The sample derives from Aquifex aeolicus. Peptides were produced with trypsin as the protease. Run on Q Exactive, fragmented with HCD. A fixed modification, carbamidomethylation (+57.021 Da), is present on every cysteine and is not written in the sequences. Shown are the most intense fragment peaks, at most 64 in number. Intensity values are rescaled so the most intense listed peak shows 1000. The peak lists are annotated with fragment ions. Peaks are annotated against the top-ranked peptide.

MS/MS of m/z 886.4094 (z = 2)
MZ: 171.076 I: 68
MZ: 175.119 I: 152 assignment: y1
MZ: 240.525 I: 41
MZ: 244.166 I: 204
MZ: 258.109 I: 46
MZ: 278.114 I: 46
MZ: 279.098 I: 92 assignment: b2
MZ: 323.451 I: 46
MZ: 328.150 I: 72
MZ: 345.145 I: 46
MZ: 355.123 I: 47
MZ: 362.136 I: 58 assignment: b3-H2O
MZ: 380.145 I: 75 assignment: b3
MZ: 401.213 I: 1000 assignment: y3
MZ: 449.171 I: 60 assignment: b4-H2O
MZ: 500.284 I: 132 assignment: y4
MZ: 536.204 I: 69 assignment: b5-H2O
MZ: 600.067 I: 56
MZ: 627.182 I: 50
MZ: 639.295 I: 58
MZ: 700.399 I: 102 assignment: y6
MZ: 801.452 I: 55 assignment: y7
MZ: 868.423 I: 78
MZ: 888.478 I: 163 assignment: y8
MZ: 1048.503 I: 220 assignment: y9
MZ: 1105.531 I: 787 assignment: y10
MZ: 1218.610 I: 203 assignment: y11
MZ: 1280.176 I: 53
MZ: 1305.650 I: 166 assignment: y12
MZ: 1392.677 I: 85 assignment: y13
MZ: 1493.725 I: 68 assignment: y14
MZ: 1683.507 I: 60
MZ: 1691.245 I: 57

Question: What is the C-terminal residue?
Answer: R, arginine.

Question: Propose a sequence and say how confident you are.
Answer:
1) YDTSSLGCSTSLVPER | secure, 99%

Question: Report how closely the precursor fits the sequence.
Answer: Expected m/z 886.4120; deviation -2.9 ppm.

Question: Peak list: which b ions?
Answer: b2 and b3.